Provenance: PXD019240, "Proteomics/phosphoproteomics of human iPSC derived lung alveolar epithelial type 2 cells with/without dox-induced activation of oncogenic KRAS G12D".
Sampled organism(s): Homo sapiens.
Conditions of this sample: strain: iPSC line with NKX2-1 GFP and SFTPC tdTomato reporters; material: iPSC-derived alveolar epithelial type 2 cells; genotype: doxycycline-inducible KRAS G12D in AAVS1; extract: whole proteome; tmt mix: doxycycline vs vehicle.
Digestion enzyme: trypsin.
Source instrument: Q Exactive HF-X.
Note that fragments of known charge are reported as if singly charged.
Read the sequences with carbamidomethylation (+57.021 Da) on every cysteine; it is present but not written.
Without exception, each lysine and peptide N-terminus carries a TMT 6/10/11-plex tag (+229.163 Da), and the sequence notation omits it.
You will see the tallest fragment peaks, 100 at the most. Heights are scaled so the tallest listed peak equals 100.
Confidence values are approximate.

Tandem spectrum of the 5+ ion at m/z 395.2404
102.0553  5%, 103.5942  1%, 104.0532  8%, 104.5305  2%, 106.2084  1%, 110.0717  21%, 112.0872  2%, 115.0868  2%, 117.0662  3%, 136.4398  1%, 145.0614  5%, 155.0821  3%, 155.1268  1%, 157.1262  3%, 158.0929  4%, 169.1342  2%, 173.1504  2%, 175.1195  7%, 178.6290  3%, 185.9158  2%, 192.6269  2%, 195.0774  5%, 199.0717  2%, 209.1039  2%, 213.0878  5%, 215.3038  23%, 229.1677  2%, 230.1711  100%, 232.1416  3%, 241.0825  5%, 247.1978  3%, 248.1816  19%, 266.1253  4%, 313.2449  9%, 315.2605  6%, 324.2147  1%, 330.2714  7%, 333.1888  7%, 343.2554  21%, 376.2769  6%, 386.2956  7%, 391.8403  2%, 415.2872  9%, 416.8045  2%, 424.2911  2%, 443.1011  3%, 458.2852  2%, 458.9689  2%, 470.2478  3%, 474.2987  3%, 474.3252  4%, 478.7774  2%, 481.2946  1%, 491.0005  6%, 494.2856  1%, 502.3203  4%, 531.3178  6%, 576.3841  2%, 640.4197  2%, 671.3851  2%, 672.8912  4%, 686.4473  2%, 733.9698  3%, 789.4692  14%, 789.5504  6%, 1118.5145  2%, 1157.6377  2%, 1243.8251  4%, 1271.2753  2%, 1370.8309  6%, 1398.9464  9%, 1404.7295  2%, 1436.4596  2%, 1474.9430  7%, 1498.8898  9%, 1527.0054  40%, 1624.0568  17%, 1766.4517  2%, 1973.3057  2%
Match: LMGAGKKEHTGR [0.99]
Modified residues: only the fixed ones; Elemental formula: C77[13C]12H153N22[15N]3O22S; Calculated monoisotopic mass: 1971.1656 Da; Error: -0.0 ppm; Matched intensity: 43%; Bonds covered: 9 of 11; Species: Homo sapiens; Measured neutral mass: 1971.166 Da; Order taken from the database: G5-K6, K7-E8
Marked peaks:
230.1711	intact tag
343.2554	b1
110.0717	imm H
1498.8898	y10
104.0532	imm M
333.1888	y3
175.1195	y1
1370.8309	y8
531.3178	b3
315.2605	a1
102.0553	imm E
158.0929	y1-NH3
474.2987	b2
232.1416	y2
470.2478	y4
478.7774	y6^2
391.8403	precursor-NH3^5
112.0872	imm R-NH3
481.2946	y9^3